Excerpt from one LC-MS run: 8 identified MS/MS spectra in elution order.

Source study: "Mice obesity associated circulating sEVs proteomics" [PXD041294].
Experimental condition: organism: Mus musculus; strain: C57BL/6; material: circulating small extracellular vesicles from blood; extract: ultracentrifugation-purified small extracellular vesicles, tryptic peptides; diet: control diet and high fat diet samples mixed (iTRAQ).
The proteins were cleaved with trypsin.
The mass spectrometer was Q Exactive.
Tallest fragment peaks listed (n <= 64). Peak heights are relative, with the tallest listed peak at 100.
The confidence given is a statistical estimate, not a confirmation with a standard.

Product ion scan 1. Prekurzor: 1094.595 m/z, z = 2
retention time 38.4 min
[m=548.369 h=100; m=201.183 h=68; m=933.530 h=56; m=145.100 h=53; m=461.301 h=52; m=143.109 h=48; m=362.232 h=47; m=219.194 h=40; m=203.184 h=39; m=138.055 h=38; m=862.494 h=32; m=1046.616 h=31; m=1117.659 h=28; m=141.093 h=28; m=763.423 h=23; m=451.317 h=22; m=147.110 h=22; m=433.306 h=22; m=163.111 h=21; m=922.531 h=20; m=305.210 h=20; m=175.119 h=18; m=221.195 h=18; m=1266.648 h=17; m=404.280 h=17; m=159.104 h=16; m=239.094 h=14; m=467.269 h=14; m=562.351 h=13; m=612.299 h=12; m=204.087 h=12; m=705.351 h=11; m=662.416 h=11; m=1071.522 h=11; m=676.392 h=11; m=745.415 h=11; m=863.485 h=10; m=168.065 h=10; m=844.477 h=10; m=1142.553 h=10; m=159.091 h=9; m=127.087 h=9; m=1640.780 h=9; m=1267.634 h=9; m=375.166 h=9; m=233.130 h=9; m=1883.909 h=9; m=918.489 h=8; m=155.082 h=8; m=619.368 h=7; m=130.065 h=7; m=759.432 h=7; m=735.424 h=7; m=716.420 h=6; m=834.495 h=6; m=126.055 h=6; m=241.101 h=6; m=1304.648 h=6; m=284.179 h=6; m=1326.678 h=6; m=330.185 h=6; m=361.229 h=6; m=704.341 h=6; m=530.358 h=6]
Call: [+304.2054]-GVTGGSVAIAC[+45.9877]PYNPK[+304.2054], 0.90
Fragment matches:
451.32,y1 +K[+304.2054]
548.37,y2 +P
662.42,y3 +N
922.53,y5 +PY
1071.52,y6 +C[+45.9877]
1142.55,y7 +A
1326.68,y9 +AI
362.23,b1 +[+304.2054]-G
461.30,b2 +V
562.35,b3 +T
619.37,b4 +G
676.39,b5 +G
763.42,b6 +S
862.49,b7 +V
933.53,b8 +A
1046.62,b9 +I
1117.66,b10 +A
1266.65,b11 +C[+45.9877]
1640.78,b14 +PYN
530.36,y2-H2O
745.42,b6-H2O
844.48,b7-H2O
433.31,a2
735.42,a6
834.50,a7
375.17,int PYN
305.21,whole tag

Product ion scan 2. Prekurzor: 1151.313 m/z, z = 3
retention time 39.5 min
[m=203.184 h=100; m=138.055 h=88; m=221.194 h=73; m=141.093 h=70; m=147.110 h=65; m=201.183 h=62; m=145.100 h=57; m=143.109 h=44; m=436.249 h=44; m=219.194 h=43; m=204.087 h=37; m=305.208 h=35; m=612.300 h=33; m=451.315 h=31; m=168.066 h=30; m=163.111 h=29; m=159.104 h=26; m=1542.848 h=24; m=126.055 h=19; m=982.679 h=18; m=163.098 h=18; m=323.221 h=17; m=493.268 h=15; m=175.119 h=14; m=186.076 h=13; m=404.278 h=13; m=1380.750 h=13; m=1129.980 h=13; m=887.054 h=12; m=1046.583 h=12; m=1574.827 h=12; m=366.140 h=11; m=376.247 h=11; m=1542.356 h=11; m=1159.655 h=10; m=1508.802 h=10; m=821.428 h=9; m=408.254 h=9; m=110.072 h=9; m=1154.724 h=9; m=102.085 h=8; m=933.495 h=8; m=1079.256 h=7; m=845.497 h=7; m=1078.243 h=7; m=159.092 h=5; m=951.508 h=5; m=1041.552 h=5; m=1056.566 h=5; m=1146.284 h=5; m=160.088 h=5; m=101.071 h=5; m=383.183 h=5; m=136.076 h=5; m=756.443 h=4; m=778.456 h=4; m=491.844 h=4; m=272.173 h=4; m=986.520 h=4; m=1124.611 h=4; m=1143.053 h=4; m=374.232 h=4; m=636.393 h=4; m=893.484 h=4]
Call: [+304.2054]-MGPTELLIEM[+15.9949]EDWK[+304.2054]GDK[+304.2054]VK[+304.2054], 0.90
Elemental formula: C126[13C]28H255N35[15N]4O44S2
Fragment matches:
451.32,y1 +K[+304.2054]
982.68,y3 +K[+304.2054]V
491.84,y3(2+)
1154.72,y5 +GD
887.05,y7(2+) +WK[+304.2054]
436.25,b1 +[+304.2054]-M
493.27,b2 +G
933.50,b6
1046.58,b7 +L
1159.66,b8 +I
408.25,a1
159.09,immonium W
305.21,whole tag

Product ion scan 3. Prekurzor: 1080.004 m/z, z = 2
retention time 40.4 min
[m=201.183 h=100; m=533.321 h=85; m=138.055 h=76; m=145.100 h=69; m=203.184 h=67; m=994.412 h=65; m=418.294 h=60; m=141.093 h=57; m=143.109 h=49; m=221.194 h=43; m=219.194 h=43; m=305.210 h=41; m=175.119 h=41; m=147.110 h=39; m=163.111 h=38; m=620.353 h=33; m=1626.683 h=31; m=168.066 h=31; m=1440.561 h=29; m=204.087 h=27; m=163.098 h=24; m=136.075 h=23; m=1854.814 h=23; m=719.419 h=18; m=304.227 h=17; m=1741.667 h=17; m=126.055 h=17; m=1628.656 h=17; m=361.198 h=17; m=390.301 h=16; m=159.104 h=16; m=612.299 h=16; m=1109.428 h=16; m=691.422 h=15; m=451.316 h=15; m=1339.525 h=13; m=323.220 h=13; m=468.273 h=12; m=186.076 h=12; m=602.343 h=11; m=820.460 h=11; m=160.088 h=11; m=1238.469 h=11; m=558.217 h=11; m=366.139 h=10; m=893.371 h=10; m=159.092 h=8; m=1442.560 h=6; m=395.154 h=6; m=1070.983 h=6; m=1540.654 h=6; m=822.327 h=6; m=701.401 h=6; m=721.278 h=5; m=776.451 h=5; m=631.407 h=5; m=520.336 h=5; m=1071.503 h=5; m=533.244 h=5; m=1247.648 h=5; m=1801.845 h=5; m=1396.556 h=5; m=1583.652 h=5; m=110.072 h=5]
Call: [+304.2054]-LDSVTTEDTATYYC[+45.9877]AR, 0.90
Fragment matches:
175.12,y1 +R
395.15,y3 +C[+45.9877]A
558.22,y4 +Y
721.28,y5 +Y
822.33,y6 +T
893.37,y7 +A
994.41,y8 +T
1109.43,y9 +D
1238.47,y10 +E
1339.53,y11 +T
1440.56,y12 +T
1626.68,y14 +SV
418.29,b1 +[+304.2054]-L
533.32,b2 +D
620.35,b3 +S
719.42,b4 +V
820.46,b5 +T
602.34,b3-H2O
701.40,b4-H2O
390.30,a1
691.42,a4
1070.98,prec-H2O(2+)
1071.50,prec-NH3(2+)
136.08,immonium Y
305.21,whole tag

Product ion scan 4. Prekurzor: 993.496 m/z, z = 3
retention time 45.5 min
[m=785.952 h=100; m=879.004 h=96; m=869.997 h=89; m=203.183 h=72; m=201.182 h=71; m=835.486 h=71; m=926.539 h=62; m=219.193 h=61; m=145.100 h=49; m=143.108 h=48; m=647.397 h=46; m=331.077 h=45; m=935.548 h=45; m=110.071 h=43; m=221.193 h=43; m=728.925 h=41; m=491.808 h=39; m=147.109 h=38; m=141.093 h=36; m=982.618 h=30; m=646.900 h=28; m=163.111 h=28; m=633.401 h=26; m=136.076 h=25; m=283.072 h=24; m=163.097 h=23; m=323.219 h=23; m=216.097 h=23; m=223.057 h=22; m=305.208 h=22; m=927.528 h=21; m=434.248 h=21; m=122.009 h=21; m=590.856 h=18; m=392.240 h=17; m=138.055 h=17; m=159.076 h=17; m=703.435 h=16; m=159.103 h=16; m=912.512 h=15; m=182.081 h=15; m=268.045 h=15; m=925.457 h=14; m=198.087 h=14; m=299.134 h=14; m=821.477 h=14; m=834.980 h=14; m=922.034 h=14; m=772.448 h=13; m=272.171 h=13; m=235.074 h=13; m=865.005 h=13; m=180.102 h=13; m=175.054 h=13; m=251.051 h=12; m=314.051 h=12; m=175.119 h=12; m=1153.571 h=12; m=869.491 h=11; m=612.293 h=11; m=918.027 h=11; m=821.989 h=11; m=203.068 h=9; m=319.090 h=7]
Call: [+304.2054]-STGK[+304.2054]PTLYNVSLIM[+15.9949]SDTGGTC[+45.9877]Y, 0.90
Fragment matches:
182.08,y1 +Y
331.08,y2 +C[+45.9877]
392.24,b1 +[+304.2054]-S
982.62,b4 +TGK[+304.2054]
491.81,b4(2+)
590.86,b6(2+) +PT
647.40,b7(2+) +L
728.93,b8(2+) +Y
785.95,b9(2+) +N
835.49,b10(2+) +V
879.00,b11(2+) +S
935.55,b12(2+) +L
870.00,b11-H2O(2+)
926.54,b12-H2O(2+)
198.09,int TGG-H2O
216.10,int TGG
136.08,immonium Y

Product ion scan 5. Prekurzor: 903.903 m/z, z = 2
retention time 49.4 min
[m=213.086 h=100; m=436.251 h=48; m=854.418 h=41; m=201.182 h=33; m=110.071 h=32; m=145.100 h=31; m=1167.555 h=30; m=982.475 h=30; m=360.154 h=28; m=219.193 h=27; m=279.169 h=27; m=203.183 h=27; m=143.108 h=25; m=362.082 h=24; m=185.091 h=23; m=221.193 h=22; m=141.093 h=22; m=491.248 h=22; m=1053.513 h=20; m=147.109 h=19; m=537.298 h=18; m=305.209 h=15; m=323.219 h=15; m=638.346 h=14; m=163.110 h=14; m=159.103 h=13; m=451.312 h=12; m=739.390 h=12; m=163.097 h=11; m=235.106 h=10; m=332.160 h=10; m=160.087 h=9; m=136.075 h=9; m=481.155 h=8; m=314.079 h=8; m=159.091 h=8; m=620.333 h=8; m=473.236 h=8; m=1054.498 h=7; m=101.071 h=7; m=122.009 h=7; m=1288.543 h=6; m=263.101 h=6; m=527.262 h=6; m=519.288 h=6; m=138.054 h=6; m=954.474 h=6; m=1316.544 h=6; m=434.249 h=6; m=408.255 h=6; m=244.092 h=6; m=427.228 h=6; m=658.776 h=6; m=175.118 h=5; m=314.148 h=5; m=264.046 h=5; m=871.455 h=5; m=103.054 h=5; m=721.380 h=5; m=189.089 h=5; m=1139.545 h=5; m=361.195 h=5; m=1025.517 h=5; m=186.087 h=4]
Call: [+304.2054]-MTTTDQANC[+45.9877]PDFL, 0.90
Fragment matches:
279.17,y2 +FL
491.25,y4 +PD
436.25,b1 +[+304.2054]-M
537.30,b2 +T
638.35,b3 +T
739.39,b4 +T
854.42,b5 +D
982.48,b6 +Q
1053.51,b7 +A
1167.56,b8 +N
1316.54,b9 +C[+45.9877]
473.24,y4-H2O
519.29,b2-H2O
620.33,b3-H2O
721.38,b4-H2O
408.26,a1
1025.52,a7
360.15,int PDF
362.08,int C[+45.9877]PD
101.07,immonium Q
305.21,whole tag

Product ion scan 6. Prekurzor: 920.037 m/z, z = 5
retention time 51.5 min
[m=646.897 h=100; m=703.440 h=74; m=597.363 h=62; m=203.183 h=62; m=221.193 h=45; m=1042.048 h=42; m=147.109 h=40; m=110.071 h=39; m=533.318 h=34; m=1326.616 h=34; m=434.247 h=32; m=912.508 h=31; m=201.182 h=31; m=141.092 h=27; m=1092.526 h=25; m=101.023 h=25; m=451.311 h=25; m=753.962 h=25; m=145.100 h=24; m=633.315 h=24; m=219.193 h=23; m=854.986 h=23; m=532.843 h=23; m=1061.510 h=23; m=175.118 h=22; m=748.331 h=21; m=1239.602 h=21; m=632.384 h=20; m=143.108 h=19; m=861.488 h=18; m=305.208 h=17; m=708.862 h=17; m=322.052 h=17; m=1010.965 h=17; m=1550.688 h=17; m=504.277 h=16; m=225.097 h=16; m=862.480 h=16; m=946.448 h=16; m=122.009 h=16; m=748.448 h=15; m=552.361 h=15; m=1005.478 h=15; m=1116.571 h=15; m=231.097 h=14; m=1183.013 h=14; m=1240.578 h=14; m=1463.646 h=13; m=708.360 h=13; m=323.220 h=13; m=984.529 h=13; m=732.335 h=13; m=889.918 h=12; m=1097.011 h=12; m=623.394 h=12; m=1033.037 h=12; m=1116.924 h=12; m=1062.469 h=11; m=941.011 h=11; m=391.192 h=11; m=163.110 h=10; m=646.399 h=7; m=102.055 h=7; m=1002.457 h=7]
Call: [+304.2054]-EVVK[+304.2054]EVITSDDGSDC[+45.9877]GDATELDISHSFSGSLDELSER, 0.90
Fragment matches:
175.12,y1 +R
391.19,y3 +SE
504.28,y4 +L
633.32,y5 +E
748.33,y6 +D
1005.48,y9 +GSL
1092.53,y10 +S
1239.60,y11 +F
1326.62,y12 +S
1463.65,y13 +H
732.34,y13(2+)
1550.69,y14 +S
889.92,y16(2+) +DI
946.45,y17(2+) +L
1010.97,y18(2+) +E
1061.51,y19(2+) +T
1097.01,y20(2+) +A
1183.01,y22(2+) +GD
434.25,b1 +[+304.2054]-E
533.32,b2 +V
632.38,b3 +V
532.84,b4(2+) +K[+304.2054]
597.36,b5(2+) +E
646.90,b6(2+) +V
703.44,b7(2+) +I
753.96,b8(2+) +T
854.99,b10(2+) +SD
912.51,b11(2+) +D
941.01,b12(2+) +G
984.53,b13(2+) +S
1042.05,b14(2+) +D
1116.57,b15(2+) +C[+45.9877]
1002.46,y18-NH3(2+)
1033.04,b14-H2O(2+)
225.10,int SH
231.10,int TE
322.05,int DC[+45.9877]G
102.06,immonium E
110.07,immonium H
305.21,whole tag

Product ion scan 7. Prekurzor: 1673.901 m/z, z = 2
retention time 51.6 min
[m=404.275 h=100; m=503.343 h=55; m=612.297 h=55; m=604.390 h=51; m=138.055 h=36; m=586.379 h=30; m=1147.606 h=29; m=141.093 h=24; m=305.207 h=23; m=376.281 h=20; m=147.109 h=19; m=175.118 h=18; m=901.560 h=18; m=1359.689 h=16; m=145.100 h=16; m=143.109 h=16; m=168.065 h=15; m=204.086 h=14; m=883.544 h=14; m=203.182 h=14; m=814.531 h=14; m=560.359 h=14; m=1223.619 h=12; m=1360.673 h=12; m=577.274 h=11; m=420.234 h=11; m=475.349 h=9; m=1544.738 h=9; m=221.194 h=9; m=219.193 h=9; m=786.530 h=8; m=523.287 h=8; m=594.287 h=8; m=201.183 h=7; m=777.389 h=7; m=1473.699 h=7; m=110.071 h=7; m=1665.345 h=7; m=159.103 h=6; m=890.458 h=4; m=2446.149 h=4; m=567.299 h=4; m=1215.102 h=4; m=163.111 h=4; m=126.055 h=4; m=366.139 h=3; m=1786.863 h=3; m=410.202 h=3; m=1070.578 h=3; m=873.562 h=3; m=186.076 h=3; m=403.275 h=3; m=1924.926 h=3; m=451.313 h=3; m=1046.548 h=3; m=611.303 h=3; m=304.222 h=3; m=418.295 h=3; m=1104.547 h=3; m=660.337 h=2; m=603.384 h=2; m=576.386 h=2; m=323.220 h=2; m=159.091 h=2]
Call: [+304.2054]-VVTPLSPPTNLHLEANPDTGVLTVSWER, 0.90
Elemental formula: C143[13C]7H240N39[15N]O46
Fragment matches:
175.12,y1 +R
577.27,y4 +SWE
777.39,y6 +TV
890.46,y7 +L
1046.55,y9 +GV
1147.61,y10 +T
1359.69,y12 +PD
1473.70,y13 +N
1544.74,y14 +A
1786.86,y16 +LE
1223.62,y22(2+)
404.28,b1 +[+304.2054]-V
503.34,b2 +V
604.39,b3 +T
814.53,b5 +PL
901.56,b6 +S
1215.10,y22-NH3(2+)
586.38,b3-H2O
883.54,b6-H2O
376.28,a1
475.35,a2
786.53,a5
873.56,a6
1665.35,prec-NH3(2+)
410.20,int PPTN
523.29,int PPTNL
110.07,immonium H
159.09,immonium W

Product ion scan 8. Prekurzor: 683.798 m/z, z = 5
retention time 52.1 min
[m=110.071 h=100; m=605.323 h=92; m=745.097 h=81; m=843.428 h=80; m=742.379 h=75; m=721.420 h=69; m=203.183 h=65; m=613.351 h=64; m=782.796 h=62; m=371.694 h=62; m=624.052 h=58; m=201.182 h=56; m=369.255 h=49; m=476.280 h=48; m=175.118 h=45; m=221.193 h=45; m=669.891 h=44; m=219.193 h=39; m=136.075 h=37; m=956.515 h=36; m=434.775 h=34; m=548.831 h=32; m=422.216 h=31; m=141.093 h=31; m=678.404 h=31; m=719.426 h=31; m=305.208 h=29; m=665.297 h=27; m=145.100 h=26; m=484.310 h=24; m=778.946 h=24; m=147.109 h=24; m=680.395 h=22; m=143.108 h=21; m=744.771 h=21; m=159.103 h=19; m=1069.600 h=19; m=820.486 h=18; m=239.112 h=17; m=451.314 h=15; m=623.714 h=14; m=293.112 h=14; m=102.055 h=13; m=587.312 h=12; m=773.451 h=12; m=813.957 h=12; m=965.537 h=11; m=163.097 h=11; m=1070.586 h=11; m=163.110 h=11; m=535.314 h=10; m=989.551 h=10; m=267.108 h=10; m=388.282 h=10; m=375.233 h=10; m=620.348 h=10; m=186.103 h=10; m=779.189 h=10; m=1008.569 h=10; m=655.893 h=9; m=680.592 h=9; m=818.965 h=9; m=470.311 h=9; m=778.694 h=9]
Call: [+304.2054]-K[+304.2054]MVEEIVK[+304.2054]YEALLLTHETSIR, 0.99
Elemental formula: C133[13C]21H260N37[15N]3O43S
Fragment matches:
175.12,y1 +R
375.23,y3 +SI
476.28,y4 +T
605.32,y5 +E
742.38,y6 +H
371.69,y6(2+)
843.43,y7 +T
422.22,y7(2+)
956.52,y8 +L
1069.60,y9 +L
989.55,y14(2+)
369.26,b1(2+) +[+304.2054]-K[+304.2054]
434.78,b2(2+) +M
484.31,b3(2+) +V
548.83,b4(2+) +E
613.35,b5(2+) +E
669.89,b6(2+) +I
719.43,b7(2+) +V
624.05,b8(3+) +K[+304.2054]
678.40,b9(3+) +Y
721.42,b10(3+) +E
745.10,b11(3+) +A
782.80,b12(3+) +L
820.49,b13(3+) +L
587.31,y5-H2O
680.40,prec-NH3(5+)
239.11,int TH
267.11,int HE
293.11,int YE
102.06,immonium E
110.07,immonium H
136.08,immonium Y
305.21,whole tag
680.59,prec-NH3(5+) 13C